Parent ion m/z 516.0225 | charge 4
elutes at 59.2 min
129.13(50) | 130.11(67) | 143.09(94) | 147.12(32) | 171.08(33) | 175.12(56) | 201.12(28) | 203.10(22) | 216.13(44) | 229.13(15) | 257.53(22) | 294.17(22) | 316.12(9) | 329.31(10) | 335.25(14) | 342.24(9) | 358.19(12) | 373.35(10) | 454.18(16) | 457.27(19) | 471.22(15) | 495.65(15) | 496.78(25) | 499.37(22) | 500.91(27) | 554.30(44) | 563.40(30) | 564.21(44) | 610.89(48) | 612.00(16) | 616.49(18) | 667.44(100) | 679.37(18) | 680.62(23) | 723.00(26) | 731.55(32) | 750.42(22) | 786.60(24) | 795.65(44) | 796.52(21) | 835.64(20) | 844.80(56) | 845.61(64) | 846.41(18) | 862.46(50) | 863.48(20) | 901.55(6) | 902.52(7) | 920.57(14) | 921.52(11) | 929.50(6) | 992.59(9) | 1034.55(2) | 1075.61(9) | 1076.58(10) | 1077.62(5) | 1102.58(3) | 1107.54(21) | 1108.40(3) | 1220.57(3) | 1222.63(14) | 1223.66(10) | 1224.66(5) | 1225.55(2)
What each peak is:
147.12,y1
294.17,y2
457.27,y3
229.13,y3 2+
1075.61,y8
1222.63,y9
680.62,y10 2+
795.65,y12 2+
844.80,y13 2+
901.55,y14 2+
203.10,b2
373.35,b4
129.13,y1-H2O
786.60,y12-H2O 2+
175.12,a2
454.18,b5-H2O or y10 3+
1223.66,y9 isotope
Putative peptide: TTGIVETHFTFKELYFK [99%]
Mods: none
Matched intensity: 27%
Source protein: Guanine nucleotide-binding protein G(i) subunit alpha-3 (Gnai3, Q9DC51)
Taxon: Mus musculus
Neutral mass: 2060.061 Da

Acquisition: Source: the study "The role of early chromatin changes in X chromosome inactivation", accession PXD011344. Sample: Mus musculus. Conditions of this sample: strain: TX1072 female embryonic stem cell line or derived clone; material: embryonic stem cell nuclear extract; extract: anti-FLAG immunoprecipitation, on-bead digest. Protease: trypsin. Run on Orbitrap Fusion, fragmented with HCD. Fragment tolerance: 0.5 m/z.